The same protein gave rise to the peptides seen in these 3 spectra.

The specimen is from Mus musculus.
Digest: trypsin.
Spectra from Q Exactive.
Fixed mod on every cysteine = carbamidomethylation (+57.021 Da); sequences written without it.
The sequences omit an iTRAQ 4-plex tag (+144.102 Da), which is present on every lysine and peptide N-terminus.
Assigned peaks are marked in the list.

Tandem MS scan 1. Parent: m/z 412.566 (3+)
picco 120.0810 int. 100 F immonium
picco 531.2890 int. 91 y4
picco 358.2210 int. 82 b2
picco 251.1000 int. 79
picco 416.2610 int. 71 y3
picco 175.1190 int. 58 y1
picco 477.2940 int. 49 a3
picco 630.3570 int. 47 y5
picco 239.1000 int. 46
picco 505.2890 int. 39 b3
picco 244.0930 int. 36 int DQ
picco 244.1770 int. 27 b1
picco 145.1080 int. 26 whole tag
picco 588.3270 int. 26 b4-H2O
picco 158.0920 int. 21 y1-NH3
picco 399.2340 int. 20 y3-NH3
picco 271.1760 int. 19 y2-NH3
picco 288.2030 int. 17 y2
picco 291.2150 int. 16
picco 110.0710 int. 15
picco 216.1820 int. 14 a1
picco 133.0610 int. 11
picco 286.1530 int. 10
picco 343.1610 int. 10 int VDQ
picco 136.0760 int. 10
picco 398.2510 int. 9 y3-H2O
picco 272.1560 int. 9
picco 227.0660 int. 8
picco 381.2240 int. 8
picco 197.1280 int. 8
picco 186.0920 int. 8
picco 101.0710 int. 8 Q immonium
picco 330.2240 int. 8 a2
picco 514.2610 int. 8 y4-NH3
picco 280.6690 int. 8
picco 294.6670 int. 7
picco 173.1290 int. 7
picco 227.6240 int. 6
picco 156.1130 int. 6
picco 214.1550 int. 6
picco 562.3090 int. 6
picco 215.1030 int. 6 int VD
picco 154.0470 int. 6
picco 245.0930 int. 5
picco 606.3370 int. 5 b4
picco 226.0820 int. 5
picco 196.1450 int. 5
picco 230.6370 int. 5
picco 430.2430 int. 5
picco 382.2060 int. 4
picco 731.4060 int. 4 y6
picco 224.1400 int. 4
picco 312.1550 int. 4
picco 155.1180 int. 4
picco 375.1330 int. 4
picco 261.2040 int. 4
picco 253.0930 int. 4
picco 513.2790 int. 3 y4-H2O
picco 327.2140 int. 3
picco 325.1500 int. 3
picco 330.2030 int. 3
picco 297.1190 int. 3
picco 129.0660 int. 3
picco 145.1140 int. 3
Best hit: VNFTVDQIR
Conf.: 0.99

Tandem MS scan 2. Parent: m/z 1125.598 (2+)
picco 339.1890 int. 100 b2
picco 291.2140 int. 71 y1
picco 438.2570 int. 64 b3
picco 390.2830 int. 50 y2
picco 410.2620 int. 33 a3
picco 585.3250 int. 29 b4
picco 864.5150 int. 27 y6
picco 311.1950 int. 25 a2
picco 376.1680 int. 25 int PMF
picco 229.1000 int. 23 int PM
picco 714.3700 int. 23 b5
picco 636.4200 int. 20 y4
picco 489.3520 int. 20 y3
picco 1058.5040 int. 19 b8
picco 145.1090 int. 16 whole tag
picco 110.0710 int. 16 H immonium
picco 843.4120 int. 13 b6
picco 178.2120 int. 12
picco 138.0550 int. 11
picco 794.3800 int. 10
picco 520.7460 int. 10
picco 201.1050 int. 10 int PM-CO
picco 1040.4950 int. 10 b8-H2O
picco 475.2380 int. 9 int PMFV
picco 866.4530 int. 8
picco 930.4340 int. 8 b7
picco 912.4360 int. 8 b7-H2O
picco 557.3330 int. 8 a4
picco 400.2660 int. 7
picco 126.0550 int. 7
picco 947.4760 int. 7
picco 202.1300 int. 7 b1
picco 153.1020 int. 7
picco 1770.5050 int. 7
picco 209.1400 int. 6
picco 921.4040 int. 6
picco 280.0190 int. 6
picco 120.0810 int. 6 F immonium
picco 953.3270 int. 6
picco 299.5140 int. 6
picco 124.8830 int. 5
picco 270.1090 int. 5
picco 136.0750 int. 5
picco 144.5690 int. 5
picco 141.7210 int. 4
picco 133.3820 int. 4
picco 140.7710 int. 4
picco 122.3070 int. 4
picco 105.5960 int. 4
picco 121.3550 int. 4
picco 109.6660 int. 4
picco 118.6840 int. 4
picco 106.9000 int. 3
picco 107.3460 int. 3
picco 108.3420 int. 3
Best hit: GHVFEESQVAGTPMFVVK
Conf.: 0.99

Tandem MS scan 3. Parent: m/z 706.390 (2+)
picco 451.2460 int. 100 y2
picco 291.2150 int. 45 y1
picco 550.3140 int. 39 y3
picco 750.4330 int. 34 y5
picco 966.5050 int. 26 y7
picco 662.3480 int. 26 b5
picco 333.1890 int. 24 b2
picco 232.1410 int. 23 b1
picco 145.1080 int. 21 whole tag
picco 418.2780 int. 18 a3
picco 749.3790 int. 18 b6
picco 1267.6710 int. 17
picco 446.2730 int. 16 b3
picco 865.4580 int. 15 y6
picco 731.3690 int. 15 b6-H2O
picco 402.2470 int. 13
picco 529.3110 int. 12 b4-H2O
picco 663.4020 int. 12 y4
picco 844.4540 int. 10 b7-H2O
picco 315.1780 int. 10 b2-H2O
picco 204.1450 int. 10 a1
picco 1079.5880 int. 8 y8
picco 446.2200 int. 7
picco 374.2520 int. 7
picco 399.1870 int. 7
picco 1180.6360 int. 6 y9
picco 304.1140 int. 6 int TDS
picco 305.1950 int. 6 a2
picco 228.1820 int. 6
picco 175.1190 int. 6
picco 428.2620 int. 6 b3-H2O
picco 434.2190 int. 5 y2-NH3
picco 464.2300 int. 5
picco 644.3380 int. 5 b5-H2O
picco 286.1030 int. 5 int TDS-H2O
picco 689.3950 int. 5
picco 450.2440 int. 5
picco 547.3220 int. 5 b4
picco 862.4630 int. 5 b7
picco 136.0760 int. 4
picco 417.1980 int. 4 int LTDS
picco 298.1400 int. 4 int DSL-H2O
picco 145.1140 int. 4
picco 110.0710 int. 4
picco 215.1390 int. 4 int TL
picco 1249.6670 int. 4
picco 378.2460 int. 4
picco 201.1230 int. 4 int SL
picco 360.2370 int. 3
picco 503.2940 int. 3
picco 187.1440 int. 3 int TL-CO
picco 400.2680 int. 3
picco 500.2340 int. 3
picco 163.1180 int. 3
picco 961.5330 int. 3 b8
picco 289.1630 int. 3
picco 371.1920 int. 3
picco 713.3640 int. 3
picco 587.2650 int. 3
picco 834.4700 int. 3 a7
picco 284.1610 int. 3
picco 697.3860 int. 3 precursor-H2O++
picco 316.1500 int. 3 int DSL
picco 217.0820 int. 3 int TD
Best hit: STLTDSLVCK
Conf.: 0.99

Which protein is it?
Elongation factor 2 (Eef2, P58252).

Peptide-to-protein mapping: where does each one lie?
VNFTVDQIR (2-10), STLTDSLVCK (33-42), GHVFEESQVAGTPMFVVK (768-785).

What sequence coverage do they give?
4% of the protein: 37 of 858 residues.